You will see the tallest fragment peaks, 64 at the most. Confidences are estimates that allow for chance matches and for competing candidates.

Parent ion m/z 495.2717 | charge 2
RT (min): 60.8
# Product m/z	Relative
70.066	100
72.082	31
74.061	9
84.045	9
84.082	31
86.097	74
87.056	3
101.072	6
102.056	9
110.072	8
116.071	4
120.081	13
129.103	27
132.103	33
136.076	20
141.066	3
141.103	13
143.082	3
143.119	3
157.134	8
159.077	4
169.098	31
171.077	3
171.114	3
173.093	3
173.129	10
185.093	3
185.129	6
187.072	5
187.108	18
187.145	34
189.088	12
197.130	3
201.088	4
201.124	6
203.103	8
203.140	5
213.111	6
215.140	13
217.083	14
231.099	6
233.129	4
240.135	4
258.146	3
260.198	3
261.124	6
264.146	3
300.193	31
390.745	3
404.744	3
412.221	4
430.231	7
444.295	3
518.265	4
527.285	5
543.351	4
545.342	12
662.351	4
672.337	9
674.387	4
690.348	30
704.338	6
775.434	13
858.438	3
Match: KEATPYPAL
Estimated confidence: 0.99
Alternatives: none
Modified residues: none; Calculated monoisotopic mass: 988.5229 Da; Matched intensity: 60%; Cleavages seen: 6 of 8; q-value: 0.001; From protein: Insulin-degrading enzyme (IDE, P14735); Measured neutral mass: 988.529 Da; Stretches of unproven order: K1-E2, A3-T4
Peak labels:
70.066  Imm-P
74.061  Imm-T
84.045  Imm-E-H2O
84.082  Imm-K-NH3
86.097  Imm-L/I
102.056  Imm-E
132.103  y1
136.076  Imm-Y
141.103  internal-PA-CO
169.098  internal-PA
173.093  internal-AT
185.129  y2-H2O
201.088  internal-EA
203.140  y2
233.129  internal-PY-CO
240.135  b2-H2O
258.146  b2
261.124  internal-PY
264.146  b5++
300.193  y3
412.221  b4-H2O
430.231  b4
527.285  b5
662.351  a6
672.337  b6-H2O
690.348  b6
858.438  b8

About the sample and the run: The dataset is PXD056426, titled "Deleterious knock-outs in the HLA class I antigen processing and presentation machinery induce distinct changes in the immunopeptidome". Biological source: Homo sapiens. The sample: strain: HAP1; material: cultured cells; extract: HLA class I immunopeptides (W6/32 immunoprecipitation). Digestion: none; peptides measured without protease treatment. Fragment spectra were generated by HCD and measured on Q Exactive HF.